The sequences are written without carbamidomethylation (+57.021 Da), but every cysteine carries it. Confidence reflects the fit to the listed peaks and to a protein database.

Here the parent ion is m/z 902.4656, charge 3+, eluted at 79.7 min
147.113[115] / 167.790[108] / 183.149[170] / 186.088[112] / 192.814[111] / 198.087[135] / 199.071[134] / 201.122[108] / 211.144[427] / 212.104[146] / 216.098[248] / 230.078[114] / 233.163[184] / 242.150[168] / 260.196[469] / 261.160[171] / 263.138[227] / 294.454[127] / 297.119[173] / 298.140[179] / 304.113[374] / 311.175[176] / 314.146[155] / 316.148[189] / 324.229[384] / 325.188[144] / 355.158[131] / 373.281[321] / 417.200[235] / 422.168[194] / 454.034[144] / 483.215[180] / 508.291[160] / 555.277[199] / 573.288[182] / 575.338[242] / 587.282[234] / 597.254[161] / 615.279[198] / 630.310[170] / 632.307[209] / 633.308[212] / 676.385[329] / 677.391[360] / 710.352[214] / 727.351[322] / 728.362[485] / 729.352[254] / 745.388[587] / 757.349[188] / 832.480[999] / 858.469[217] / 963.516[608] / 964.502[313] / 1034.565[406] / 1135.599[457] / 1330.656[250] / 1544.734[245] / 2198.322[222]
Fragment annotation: {"147.113": "y1", "260.196": "y2", "373.281": "y3", "575.338": "y5", "676.385": "y6", "832.480": "y8", "963.516": "y9", "1034.565": "y10", "1135.599": "y11", "422.168": "b4", "632.307": "b6", "745.388": "b7", "858.469": "b8", "615.279": "b6-NH3", "728.362": "b7-NH3", "186.088": "int. GAG", "230.078": "int. GGD", "298.140": "int. DVT-H2O", "304.113": "int. TSD", "314.146": "int. QGAG", "316.148": "int. DVT", "324.229": "int. PLI", "325.188": "int. NPL", "417.200": "int. TSDL"}
Top candidate: YGSNPLIIQGAGAGGDVTAMGVTSDLLK
Confidence in the match: highly likely, 90%
PTMs: none | Theoretical neutral mass: 2704.3742 Da | Share of listed intensity explained: 53% | Bonds covered: 13 of 27 | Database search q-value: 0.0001 | Protein: Homoserine dehydrogenase (MMYC01_202756, A0A175WCR3) | Protein positions: 332-359 | Observed mass: 2704.375 Da | Residues whose order the peaks leave open: Y1-N4, P5-L6, Q9-V17, G21-V22, S24-D25

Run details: Biological source: Madurella mycetomatis. Sample details: strain: MM55; material: mycelia; treatment: iron limitation; time: 7 days; medium: iron-deplete yeast nitrogen base with glucose and glutamine, pH 6.5; extract: SDS lysate, FASP tryptic digest. Digestion was done with trypsin. Spectra from Q Exactive, fragmentation method HCD.